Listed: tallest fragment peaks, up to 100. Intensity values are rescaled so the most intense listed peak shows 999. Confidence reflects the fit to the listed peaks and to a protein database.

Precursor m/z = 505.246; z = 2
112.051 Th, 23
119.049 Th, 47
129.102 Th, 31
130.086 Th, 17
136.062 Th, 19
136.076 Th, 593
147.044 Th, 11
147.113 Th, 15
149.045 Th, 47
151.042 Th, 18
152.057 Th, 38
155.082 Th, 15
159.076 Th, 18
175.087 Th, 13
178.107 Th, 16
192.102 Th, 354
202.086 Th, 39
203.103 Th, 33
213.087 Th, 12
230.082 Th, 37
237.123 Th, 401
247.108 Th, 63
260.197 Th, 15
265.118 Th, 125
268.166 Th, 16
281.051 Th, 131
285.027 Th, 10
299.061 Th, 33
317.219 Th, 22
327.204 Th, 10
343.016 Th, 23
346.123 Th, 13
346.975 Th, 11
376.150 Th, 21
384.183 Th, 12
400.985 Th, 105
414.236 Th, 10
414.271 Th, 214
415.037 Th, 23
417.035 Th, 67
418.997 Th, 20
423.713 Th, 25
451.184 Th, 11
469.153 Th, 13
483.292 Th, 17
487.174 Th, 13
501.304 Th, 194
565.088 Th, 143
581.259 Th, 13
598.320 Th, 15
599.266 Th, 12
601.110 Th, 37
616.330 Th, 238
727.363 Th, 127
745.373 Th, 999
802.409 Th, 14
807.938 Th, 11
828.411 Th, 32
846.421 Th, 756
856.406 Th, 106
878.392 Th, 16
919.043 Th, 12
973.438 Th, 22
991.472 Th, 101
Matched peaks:
147.11: y1
260.20: y2
317.22: y3
414.27: y4
501.30: y5
616.33: y6
745.37: y7
846.42: y8
423.71: y8 2+
265.12: b2
129.10: y1-H2O
130.09: y1-NH3
483.29: y5-H2O
598.32: y6-H2O
727.36: y7-H2O
828.41: y8-H2O
247.11: b2-H2O
376.15: b3-H2O
237.12: a2
155.08: int. PG
268.17: int. PGL
346.12: int. TED
136.08: imm Y
ID: YTEDSPGLK (prob. 99%)
Modifications: none
Monoisotopic mass: 1008.4764 Da
Explained intensity: 70%
Cleavages seen: 8 of 8
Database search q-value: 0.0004
Protein: Protein transport protein Sec61 subunit beta (SEC61B, P60468)
Residues: 59-67
Protein's organism: Homo sapiens
Precursor neutral mass: 1008.477 Da
Stretches of unproven order: none

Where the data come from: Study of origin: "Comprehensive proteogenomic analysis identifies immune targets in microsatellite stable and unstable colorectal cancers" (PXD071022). The sample was taken from Homo sapiens. Recorded for this sample: material: primary tumor tissue (rectum); clinical group: rectum adenocarcinoma; extract: HLA class I peptides (W6/32 immunoprecipitation). The peptides were analyzed without enzymatic digestion. Acquired on Orbitrap Ascend.